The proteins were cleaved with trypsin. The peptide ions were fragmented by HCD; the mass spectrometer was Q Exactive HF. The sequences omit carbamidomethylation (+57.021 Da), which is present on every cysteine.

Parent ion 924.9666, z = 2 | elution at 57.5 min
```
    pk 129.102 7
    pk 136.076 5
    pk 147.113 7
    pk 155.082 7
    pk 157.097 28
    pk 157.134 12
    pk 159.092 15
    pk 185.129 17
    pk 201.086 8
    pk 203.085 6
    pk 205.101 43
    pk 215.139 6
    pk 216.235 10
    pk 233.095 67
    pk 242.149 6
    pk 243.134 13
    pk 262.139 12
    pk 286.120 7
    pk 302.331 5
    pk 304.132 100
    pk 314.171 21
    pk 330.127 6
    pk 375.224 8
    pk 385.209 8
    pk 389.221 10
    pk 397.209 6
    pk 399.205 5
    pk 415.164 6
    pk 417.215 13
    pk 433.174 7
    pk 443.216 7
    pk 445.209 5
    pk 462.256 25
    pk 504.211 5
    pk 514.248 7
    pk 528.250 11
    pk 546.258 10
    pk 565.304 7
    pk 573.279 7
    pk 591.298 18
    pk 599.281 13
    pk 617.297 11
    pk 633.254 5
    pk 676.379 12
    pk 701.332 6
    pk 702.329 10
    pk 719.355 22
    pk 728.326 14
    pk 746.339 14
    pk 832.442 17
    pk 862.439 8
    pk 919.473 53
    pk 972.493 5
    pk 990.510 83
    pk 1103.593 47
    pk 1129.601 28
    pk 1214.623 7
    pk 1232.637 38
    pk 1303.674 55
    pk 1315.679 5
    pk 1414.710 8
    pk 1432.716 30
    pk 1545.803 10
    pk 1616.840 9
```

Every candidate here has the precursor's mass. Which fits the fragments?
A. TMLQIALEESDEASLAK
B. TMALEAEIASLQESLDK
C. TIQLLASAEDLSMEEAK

The answer is B, TMALEAEIASLQESLDK. Matched b and y ions per candidate: 3 for A, 21 for B and 2 for C.

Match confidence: 0.99
Peaks accounted for: y1-H2O 129.10; y1 147.11; internal-AL-CO 157.13; internal-AL 185.13; internal-EA 201.09; internal-MA 203.09; a2 205.10; internal-LE-CO 215.14; b2 233.10; internal-LQ 242.15; internal-LE 243.13; y2 262.14; b3-H2O 286.12; b3 304.13; internal-ALE 314.17; internal-EAE 330.13; y3 375.22; internal-ALEA 385.21; a4 389.22; b4-H2O 399.21; b4 417.22; internal-LEAE 443.22; internal-MALE 445.21; y4 462.26; b5-H2O 528.25; b5 546.26; y5 591.30; b6-H2O 599.28; b6 617.30; y6-NH3 702.33; y6 719.36; b7-H2O 728.33; b7 746.34; y7 832.44; y8 919.47; y9-H2O 972.49; y9 990.51; y10 1103.59; y11-H2O 1214.62; y11 1232.64; y12 1303.67; y13-H2O 1414.71; y13 1432.72; y14 1545.80; y15 1616.84